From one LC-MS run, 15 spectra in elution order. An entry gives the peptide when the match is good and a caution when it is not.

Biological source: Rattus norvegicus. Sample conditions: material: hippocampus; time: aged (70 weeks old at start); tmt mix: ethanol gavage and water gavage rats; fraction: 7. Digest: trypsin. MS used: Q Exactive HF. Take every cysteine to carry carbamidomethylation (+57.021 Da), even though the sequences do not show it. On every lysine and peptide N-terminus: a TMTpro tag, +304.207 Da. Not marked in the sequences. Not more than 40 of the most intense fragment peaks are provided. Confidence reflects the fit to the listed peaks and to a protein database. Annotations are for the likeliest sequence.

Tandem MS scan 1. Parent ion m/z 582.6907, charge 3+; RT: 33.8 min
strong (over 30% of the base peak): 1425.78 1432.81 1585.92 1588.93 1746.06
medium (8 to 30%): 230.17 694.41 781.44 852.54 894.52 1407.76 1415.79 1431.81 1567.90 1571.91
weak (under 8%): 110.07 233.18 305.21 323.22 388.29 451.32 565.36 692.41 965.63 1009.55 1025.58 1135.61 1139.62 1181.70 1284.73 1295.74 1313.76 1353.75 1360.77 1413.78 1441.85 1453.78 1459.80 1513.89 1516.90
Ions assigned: 1746.06 precursor, 852.54 b2, 694.41 y3, 894.52 y5, 781.44 y4, 1009.55 y6, 565.36 y2, 305.21 tag ion, 1295.74 b6, 451.32 y1, 1181.70 b5, 965.63 b3
Candidate peptides:
1) KDISENK: 90%
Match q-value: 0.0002 | Stretches of unproven order: none

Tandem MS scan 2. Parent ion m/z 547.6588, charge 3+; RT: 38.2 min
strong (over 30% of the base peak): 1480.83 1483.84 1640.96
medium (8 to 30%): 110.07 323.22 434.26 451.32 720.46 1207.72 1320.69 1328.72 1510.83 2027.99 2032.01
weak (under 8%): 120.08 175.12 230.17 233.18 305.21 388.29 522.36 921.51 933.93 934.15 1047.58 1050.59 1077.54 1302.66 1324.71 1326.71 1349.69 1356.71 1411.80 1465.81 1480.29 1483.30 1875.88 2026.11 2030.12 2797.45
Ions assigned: 1640.96 precursor, 451.32 y1, 1207.72 y8, 434.26 b1, 720.46 y4, 305.21 tag ion, 921.51 b5, 120.08 imm(F), 522.36 y2
Candidate peptides:
1) EPSFRPTAK: 90%
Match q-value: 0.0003 | Stretches of unproven order: P2-R5, P6-T7

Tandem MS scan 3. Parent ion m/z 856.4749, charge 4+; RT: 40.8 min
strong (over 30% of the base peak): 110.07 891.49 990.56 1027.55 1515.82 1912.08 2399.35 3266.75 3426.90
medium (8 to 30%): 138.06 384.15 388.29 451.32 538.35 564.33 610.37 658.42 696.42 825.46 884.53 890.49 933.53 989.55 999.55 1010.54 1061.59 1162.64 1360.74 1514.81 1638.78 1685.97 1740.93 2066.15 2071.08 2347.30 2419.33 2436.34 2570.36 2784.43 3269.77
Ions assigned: 110.07 imm(H), 1027.55 b8, 564.33 b3, 658.42 KPQ internal, 610.37 y6, 989.55 y10, 890.49 b7, 999.55 a8
Candidate peptides:
1) STAPAASHPAGKPQPGPTTAPGPQPAGLPR: 60%
2) something else: 40%

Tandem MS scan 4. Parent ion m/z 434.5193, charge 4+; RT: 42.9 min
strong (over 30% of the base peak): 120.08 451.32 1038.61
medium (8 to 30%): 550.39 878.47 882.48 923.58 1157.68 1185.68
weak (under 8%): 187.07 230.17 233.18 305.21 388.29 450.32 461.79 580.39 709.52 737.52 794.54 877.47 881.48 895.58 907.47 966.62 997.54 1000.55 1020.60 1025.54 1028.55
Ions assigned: 1038.61 b4, 451.32 y1, 120.08 imm(F), 1185.68 b5, 1157.68 a5, 550.39 y2, 923.58 b3, 737.52 b1, 794.54 b2, 305.21 tag ion, 895.58 a3, 187.07 GE internal, 1020.60 b4-H2O, 709.52 a1
Candidate peptides:
1) KGEDFVK: 99%
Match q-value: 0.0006 | Stretches of unproven order: none

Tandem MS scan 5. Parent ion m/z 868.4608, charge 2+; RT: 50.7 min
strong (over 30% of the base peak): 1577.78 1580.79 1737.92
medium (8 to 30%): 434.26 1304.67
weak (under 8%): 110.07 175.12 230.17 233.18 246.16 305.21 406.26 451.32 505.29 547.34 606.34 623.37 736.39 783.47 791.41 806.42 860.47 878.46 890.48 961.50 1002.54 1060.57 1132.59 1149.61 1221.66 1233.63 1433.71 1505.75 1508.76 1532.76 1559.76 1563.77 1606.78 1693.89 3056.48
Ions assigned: 434.26 b1, 246.16 y2, 806.42 b5, 175.12 y1, 305.21 tag ion, 505.29 b2, 606.34 b3, 406.26 a1
Candidate peptides:
1) EATEAATVAAAAEAR: 90%
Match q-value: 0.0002 | Stretches of unproven order: E4-A5, A6-E13

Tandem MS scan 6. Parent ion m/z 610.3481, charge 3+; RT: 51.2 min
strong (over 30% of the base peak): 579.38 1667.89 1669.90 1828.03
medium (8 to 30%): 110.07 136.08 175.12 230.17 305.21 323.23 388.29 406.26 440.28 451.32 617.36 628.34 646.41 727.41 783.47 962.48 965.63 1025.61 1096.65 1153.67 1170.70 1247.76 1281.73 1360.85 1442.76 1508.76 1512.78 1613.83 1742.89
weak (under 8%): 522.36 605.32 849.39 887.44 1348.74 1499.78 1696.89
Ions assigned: 305.21 tag ion, 175.12 y1
Candidate peptides:
1) KMAGEMVEGLR: 60%
2) CAVVDVPFGGAK at M+1: 10%
3) something else: 30%

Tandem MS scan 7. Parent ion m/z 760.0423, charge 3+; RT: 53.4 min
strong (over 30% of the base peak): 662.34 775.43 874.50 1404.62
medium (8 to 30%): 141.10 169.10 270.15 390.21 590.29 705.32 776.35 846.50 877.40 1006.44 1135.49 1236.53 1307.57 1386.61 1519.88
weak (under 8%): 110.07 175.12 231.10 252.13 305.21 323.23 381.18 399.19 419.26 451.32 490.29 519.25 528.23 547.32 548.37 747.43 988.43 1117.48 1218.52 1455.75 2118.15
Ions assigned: 662.34 b4, 775.43 b5, 1404.62 y14, 874.50 b6, 877.40 y9, 590.29 y6, 1006.44 y10, 1236.53 y12, 776.35 y8, 1386.61 y14-H2O, 705.32 y7, 1135.49 y11, 169.10 PA internal, 1307.57 y13, 141.10 PA-CO internal, 390.21 y4, 846.50 a6, 270.15 PAT internal, 747.43 a5, 175.12 y1, 419.26 b1, 988.43 y10-H2O, 252.13 PAT-H2O internal, 528.23 PATEE internal, 490.29 b2, 399.19 PATE internal, 547.32 b3, 519.25 y5, 231.10 TE internal, 1218.52 y12-H2O, 1117.48 y11-H2O, 305.21 tag ion
Candidate peptides:
1) NAGDLVPATEETADAESGAR: 99%
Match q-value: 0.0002 | Stretches of unproven order: S17-A19

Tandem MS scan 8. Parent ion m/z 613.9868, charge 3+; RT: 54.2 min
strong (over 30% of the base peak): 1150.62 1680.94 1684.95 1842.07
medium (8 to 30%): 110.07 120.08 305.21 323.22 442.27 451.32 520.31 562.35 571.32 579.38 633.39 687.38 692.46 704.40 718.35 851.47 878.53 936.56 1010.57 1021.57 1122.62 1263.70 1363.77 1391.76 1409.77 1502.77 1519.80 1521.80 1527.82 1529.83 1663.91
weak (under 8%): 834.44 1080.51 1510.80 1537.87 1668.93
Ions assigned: 520.31 b2, 120.08 imm(F), 305.21 tag ion, 633.39 b3
Candidate peptides:
1) SQLQGAMQQFNQR: 60%
2) something else: 40%
Likely also present: RNEFLGELQK (3+), giving 451.32 y1, 579.38 y2, 692.46 y3, 704.40 b3, 851.47 b4, 878.53 y5, 1021.57 b6, 1150.62 b7, 1263.70 b8, 1391.76 b9

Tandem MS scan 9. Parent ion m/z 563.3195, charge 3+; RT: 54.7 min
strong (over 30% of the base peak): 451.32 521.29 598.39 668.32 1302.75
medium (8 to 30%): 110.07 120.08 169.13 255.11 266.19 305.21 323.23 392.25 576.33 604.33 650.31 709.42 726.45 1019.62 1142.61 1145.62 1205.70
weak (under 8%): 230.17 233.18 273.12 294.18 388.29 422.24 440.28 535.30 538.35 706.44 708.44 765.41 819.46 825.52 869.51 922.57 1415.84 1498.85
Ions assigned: 668.32 b3, 521.29 b2, 451.32 y1, 598.39 y2, 604.33 b3-CH4SO, 726.45 y3, 650.31 b3-H2O, 1019.62 y6, 709.42 y3-NH3, 392.25 b1, 305.21 tag ion, 120.08 imm(F), 922.57 y5, 825.52 y4, 422.24 PPVQ internal, 294.18 PPV internal, 708.44 y3-H2O
Candidate peptides:
1) SEM[Oxidation]PPVQFK at M+1: 90%
Stretches of unproven order: none

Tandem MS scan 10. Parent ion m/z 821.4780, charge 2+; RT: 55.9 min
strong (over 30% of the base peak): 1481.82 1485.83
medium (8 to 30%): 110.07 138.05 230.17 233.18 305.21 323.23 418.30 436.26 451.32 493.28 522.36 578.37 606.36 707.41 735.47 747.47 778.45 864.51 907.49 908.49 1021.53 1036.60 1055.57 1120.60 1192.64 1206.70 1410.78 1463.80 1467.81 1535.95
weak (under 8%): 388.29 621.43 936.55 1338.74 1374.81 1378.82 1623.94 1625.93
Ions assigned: 451.32 y1, 305.21 tag ion, 418.30 b1
Candidate peptides:
1) IQAMSEVQK: 65%
2) GRELM[Oxidation]GGIGK: 5%
3) something else: 30%

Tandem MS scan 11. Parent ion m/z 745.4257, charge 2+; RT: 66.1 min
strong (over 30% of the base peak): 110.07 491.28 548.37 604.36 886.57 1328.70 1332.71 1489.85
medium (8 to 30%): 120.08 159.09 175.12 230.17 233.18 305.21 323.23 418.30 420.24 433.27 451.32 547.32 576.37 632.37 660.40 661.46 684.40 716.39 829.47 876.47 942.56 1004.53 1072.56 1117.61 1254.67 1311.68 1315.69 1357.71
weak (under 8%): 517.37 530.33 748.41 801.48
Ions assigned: 1489.85 precursor, 175.12 y1, 305.21 tag ion, 418.30 b1, 1072.56 y8, 159.09 imm(W), 716.39 y5, 517.37 b2
Candidate peptides:
1) LVQENQWLR: 90%
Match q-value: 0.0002 | Stretches of unproven order: Q3-E4, N5-L8

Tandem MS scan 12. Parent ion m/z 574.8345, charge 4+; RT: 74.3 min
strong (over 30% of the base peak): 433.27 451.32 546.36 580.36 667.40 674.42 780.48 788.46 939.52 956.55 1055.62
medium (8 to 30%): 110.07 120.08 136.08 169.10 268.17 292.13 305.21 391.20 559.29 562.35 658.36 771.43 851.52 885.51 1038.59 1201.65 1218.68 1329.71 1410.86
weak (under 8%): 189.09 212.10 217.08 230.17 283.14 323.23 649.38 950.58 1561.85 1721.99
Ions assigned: 788.46 b4, 667.40 y3, 451.32 y1, 433.27 b1, 956.55 b6, 546.36 b2, 674.42 b3, 1055.62 b7, 580.36 y2, 780.48 y4, 939.52 b6-NH3, 885.51 b5, 136.08 imm(Y), 1038.59 b7-NH3, 292.13 YQ internal, 851.52 y5, 559.29 PAVYQ internal, 771.43 b4-NH3, 169.10 PA internal, 268.17 PAV internal, 1218.68 b8, 562.35 y2-H2O, 1201.65 b8-NH3, 391.20 VYQ internal, 305.21 tag ion, 1329.71 b9-NH3, 658.36 PAVYQV internal, 189.09 SE-CO internal, 950.58 y6, 217.08 SE internal, 212.10 NP internal, 283.14 NPA internal, 649.38 y3-H2O
Candidate peptides:
1) QLQNPAVYQVALSEK: 99%
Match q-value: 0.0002 | Stretches of unproven order: none

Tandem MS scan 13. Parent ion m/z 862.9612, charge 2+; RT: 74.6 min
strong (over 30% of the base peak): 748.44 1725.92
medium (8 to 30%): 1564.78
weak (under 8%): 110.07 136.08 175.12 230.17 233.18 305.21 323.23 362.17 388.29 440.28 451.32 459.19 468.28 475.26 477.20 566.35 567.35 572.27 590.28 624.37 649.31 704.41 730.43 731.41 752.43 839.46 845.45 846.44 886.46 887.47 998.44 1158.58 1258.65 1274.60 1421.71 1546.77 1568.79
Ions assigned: 451.32 y1, 468.28 b1, 839.46 y4, 1158.58 y7, 567.35 b2, 1274.60 b8, 305.21 tag ion, 887.47 b5 13C, 440.28 a1, 886.46 b5, 566.35 y2, 136.08 imm(Y), 624.37 b3, 752.43 y3
Candidate peptides:
1) YVGFDSWDK: 90%
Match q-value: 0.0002 | Stretches of unproven order: F4-D5

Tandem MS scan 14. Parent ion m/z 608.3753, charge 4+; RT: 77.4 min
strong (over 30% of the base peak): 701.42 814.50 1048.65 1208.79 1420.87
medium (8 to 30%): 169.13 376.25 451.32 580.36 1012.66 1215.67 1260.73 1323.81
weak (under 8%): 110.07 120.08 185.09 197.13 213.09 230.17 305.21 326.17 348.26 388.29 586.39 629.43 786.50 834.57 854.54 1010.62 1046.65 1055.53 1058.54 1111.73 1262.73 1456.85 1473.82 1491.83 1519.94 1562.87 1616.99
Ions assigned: 701.42 b4, 1208.79 y5, 1420.87 y7, 814.50 b5, 376.25 b1, 1012.66 y3, 169.13 PV-CO internal, 1323.81 y6, 451.32 y1, 580.36 y2, 1616.99 y9, 213.09 PD internal, 197.13 PV internal, 1111.73 y4, 326.17 PLD internal, 305.21 tag ion, 586.39 b3, 629.43 PVK internal, 1519.94 y8, 185.09 PD-CO internal, 1010.62 b7, 348.26 a1, 786.50 a5
Candidate peptides:
1) APLDIPVPDPVKEK: 99%
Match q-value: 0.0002 | Stretches of unproven order: P2-L3

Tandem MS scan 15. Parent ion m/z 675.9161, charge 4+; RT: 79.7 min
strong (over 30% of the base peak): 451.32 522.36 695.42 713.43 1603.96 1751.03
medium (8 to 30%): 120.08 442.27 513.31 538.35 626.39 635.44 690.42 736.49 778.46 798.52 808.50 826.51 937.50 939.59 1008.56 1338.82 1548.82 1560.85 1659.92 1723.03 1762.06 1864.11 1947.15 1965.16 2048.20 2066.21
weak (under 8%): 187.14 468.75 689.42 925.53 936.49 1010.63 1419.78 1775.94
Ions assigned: 1751.03 b14, 522.36 y2, 451.32 y1, 695.42 b4-H2O, 1603.96 b13, 713.43 b4, 2048.20 b17-H2O, 808.50 b5-H2O, 1864.11 b15, 1723.03 a14, 826.51 b5, 1338.82 b10, 120.08 imm(F), 513.31 b2, 1947.15 b16-H2O, 626.39 b3, 635.44 y3, 1762.06 y14, 1965.16 b16, 939.59 b6, 442.27 b1, 736.49 y4, 2066.21 b17, 798.52 a5, 1010.63 b7
Candidate peptides:
1) HALSLIATARPPAFITTIAK: 99%
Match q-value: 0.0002 | Stretches of unproven order: T8-R10, P11-A13